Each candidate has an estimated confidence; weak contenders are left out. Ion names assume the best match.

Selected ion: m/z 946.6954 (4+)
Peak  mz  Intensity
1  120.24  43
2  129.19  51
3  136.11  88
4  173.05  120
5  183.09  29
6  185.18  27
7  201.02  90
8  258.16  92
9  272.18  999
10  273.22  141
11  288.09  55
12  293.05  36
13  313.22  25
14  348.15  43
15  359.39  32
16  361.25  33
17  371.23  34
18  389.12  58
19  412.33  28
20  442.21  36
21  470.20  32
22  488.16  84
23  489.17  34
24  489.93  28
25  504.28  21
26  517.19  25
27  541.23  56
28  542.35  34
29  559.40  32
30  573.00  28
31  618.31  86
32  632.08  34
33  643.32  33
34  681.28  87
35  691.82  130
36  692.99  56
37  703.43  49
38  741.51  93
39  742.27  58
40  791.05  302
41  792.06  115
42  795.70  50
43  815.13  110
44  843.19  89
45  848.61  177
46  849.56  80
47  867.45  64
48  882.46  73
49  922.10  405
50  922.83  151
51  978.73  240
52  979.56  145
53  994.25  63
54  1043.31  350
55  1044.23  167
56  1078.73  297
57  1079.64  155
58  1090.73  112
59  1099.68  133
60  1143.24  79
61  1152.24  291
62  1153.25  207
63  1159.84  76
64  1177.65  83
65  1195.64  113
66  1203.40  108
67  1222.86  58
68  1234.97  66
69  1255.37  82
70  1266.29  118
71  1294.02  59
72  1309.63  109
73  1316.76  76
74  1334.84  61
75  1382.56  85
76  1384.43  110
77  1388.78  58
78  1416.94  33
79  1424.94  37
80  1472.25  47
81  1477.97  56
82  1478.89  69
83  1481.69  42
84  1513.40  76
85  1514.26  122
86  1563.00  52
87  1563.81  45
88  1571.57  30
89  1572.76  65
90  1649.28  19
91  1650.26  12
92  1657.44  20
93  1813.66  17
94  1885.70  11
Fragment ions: immonium F (120.24) | immonium Y (136.11) | a2 (173.05) | b2-H2O (183.09) | b2 (201.02) | b3 (258.16) | y2 (272.18) | b4-H2O (371.23) | b4 (389.12) | b5-H2O (470.20) | b5 (488.16) | b5 M+1 (489.17) | b6-H2O (541.23) | b6 (559.40) | b13 2+ (691.82) | b14 2+ (741.51) | y13 2+ (791.05) | b15 2+ (815.13) | y14 2+ (848.61) | y15 2+ (922.10) | y16 2+ (978.73) | y17 2+ (1043.31) | y18 2+ (1078.73) | b11 (1090.73) | y28 3+ (1099.68) | y19 2+ (1152.24) | y31 3+ (1195.64) | y21 2+ (1266.29) | b13 (1382.56) | y11 (1384.43) | b14 (1481.69)
Ranking:
* TVGMVAGDEETYEVFAELFDPVIQERHNGYDPR (prob. 0.99)
Modifications: none
Molecular formula: C167H247N43O56S
Calculated monoisotopic mass: 3782.7523 Da
Precursor error: +0.1 ppm
Cleavages seen: 17 of 32
Source protein: Creatine kinase U-type, mitochondrial (Ckmt1, P30275)
Neutral mass: 3782.752 Da
Residues whose order the peaks leave open: T1-V2, G7-T11, P21-V22, I23-D31, P32-R33

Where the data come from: In terms of species, the sample is from Mus musculus. Sample details: strain: Swiss; material: brain synaptic membrane fraction; time: postnatal day 15. The protease used was trypsin. Run on Orbitrap Fusion, fragmented with HCD. Expect fragment mass errors of up to 0.5 m/z.